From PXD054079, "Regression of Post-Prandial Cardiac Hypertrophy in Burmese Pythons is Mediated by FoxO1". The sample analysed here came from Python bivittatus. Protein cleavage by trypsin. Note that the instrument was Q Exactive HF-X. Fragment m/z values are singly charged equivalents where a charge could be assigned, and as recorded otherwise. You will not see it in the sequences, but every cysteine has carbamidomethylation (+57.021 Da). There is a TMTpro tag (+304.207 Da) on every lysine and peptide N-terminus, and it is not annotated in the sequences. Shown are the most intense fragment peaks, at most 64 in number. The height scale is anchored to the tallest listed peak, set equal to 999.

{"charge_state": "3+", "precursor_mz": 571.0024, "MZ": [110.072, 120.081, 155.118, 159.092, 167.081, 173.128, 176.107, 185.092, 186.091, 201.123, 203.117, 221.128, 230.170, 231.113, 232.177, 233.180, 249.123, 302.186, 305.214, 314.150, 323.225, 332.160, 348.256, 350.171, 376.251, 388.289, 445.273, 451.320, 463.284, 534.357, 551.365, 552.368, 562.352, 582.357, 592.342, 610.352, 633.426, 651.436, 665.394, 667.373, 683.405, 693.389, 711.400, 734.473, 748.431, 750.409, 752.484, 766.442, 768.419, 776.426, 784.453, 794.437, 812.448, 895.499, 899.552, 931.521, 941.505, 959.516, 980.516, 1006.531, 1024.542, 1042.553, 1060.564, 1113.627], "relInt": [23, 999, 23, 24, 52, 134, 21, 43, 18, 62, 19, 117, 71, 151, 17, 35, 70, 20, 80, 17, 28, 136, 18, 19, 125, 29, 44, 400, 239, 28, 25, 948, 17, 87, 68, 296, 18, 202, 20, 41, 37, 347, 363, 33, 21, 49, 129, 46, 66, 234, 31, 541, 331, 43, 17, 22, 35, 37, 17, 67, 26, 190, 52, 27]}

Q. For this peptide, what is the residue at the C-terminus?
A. Lysine (K)

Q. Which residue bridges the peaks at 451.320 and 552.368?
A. Spacing 101.048 -> threonine (T), residue mass 101.048.

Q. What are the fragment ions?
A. imm F (120.08), internal TV-CO (173.13), internal TV (201.12), internal FT-CO (221.13), internal FT-H2O (231.11), internal FT (249.12), tag ion (305.21), internal FTT-H2O (332.16), a1 (348.26), internal FTT (350.17), b1 (376.25), b2-H2O (445.27), y1 (451.32), b2 (463.28), y2-H2O (534.36), y2 (552.37), a3 (582.36), b3-H2O (592.34), b3 (610.35), y3-H2O (633.43), y3 (651.44), a4 (683.41), b4-H2O (693.39), b4 (711.40), y4-H2O (734.47), y4 (752.48), a5 (784.45), b5-H2O (794.44), b5 (812.45), y5 (899.55), a6 (931.52), b6-H2O (941.51), b6 (959.52), b7-H2O (1042.55), b7 (1060.56)

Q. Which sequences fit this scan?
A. ASFTTFTVTK
Chance of being right: 0.99
Next best: nothing close